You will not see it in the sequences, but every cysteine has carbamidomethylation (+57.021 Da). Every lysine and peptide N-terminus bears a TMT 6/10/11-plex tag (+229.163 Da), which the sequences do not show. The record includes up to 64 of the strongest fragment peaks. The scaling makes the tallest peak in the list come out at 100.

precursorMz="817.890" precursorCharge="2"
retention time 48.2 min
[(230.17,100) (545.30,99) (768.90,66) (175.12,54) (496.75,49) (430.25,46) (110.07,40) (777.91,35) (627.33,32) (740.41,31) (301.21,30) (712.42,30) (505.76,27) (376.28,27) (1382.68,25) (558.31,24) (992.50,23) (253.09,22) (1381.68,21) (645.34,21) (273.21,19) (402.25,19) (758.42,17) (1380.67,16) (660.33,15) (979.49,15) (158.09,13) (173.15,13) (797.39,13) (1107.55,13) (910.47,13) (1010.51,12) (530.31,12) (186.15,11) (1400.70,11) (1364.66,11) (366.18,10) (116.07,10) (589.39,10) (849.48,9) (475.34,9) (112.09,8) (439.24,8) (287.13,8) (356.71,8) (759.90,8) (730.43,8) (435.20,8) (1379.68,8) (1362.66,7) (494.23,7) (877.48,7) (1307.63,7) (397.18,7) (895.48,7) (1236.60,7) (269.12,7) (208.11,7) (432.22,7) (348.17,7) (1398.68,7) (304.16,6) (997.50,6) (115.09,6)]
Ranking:
  AEQS[+79.9663]LHDLQER | firm
PTMs: phosphorylation on S4; Chemical formula: C62[13C]4H109N19[15N]O26P; Explained intensity: 66%; Backbone bonds with an ion: 10 of 10; Order not shown by the fragments: none
Fragment annotation:
y1: 175.12
y2: 304.16
y3: 432.22
y4: 545.30
y5: 660.33
y6: 797.39
y7: 910.47
b1: 301.21
b2: 430.25
b3: 558.31
y1-NH3: 158.09
y2-NH3: 287.13
y8-H3PO4: 979.49
y9-H3PO4: 1107.55
y10-H3PO4: 1236.60
b4-H3PO4: 627.33
b5-H3PO4: 740.41
b6-H3PO4: 877.48
b6-H3PO4++: 439.24
b7-H3PO4: 992.50
b7-H3PO4++: 496.75
a1: 273.21
a2: 402.25
a3: 530.31
precursor-H3PO4++: 768.90
HD internal: 253.09
LHD internal: 366.18
HDLQ internal: 494.23
imm. H: 110.07
imm. R-NH3: 112.09
tag ion: 230.17

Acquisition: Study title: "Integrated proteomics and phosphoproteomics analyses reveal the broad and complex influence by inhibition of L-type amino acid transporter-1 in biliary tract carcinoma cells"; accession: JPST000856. The sample under study is from Homo sapiens. The sample: strain: KKU-055; material: biliary tract cancer cells; extract: IMAC phosphopeptide enrichment. Protease for the digest: trypsin. Instrument = Q Exactive.